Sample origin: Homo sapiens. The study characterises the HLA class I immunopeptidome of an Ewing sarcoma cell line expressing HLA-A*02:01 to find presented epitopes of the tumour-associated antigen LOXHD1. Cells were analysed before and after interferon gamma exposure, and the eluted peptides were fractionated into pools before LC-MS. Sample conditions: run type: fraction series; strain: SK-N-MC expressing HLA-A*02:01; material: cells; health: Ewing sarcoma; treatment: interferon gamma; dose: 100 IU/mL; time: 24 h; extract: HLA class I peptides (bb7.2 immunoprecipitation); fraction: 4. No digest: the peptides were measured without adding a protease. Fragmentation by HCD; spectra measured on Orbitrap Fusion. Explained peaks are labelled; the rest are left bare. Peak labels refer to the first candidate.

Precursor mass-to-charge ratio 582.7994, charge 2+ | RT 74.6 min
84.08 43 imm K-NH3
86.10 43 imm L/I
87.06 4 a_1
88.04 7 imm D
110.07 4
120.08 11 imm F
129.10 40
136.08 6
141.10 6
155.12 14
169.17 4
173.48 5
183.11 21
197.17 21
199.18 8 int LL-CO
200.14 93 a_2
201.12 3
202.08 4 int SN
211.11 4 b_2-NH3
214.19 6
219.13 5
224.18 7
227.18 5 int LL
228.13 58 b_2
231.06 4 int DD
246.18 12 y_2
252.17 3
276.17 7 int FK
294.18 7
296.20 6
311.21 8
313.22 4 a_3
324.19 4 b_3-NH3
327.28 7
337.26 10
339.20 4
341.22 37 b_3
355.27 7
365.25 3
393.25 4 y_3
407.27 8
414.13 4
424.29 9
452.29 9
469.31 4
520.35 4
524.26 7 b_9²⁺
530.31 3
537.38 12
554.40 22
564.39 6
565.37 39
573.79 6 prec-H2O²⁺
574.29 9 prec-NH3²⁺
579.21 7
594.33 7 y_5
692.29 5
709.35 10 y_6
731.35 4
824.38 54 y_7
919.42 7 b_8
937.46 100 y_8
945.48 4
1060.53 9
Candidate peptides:
  NLLDDSNFKV (99%)
Calculated mass: 1163.5823 Da
Error: +1.7 ppm
Intensity explained: 61%
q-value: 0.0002
Order not shown by the fragments: N1-L2, S6-N7